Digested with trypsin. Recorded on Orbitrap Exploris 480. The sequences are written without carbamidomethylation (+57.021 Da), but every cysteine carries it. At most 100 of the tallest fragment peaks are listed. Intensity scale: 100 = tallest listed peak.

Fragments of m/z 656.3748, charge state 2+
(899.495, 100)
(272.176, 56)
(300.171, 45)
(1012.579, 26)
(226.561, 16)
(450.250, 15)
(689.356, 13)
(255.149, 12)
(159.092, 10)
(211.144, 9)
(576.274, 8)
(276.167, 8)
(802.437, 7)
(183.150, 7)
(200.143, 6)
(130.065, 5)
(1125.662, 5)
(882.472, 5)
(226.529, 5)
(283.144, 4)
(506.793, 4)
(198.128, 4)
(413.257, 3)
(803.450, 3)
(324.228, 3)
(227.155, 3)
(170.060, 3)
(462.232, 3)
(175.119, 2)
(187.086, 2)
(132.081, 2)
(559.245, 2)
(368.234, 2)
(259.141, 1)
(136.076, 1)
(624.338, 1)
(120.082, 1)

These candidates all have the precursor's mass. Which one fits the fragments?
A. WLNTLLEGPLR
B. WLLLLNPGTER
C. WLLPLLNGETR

Option: C; peptide: WLLPLLNGETR. The b and y ions that match come to 5 for A, 9 for B and 13 for C.

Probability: 99%
Fragment annotation:
| m/z | ion |
|---|---|
| 175.119 | y(1)+ |
| 276.167 | y(2)+ |
| 462.232 | y(4)+ |
| 576.274 | y(5)+ |
| 689.356 | y(6)+ |
| 802.437 | y(7)+ |
| 899.495 | y(8)+ |
| 450.250 | y(8)++ |
| 1012.579 | y(9)+ |
| 506.793 | y(9)++ |
| 1125.662 | y(10)+ |
| 300.171 | b(2)+ |
| 413.257 | b(3)+ |
| 259.141 | y(2)-NH3+ |
| 559.245 | y(5)-NH3+ |
| 882.472 | y(8)-NH3+ |
| 272.176 | a(2)+ |
| 183.150 | internal LP-CO |
| 211.144 | internal LP |
| 324.228 | internal LLP |
| 624.338 | internal PLLNGE |
| 159.092 | W immonium |